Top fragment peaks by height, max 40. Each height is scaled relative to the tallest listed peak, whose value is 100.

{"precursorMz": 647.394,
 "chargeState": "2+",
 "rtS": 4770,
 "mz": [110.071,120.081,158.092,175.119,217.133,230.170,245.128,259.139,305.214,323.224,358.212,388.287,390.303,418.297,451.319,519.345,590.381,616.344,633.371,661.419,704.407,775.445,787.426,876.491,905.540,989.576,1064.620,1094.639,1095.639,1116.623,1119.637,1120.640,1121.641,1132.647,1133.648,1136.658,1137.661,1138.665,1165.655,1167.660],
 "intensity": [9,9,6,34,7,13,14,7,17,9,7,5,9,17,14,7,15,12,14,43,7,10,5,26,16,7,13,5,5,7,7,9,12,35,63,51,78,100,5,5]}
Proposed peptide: (tmtpro)-LTAAPFITR
Reliability: confident
Modified residues: a TMTpro tag on the N-terminus | Elemental formula: C54[13C]7H101N13[15N]2O15 | Observed mass: 1292.773 Da | Order not fixed by the main ion series: P5-F6, I7-T8
Matched peaks: Imm-F at 120.08 | y1-17 at 158.09 | y1 at 175.12 | y2-17 at 259.14 | tag ion at 305.21 | int(PFI) at 358.21 | a1 at 390.30 | b1 at 418.30 | b2 at 519.35 | b3 at 590.38 | y5-17 at 616.34 | y5 at 633.37 | b4 at 661.42 | y6 at 704.41 | y7 at 775.45 | y8 at 876.49 | b6 at 905.54

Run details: Sample from Homo sapiens. Proteins were proteolysed with trypsin. Acquisition details: instrument Orbitrap Exploris 480, fragmentation HCD.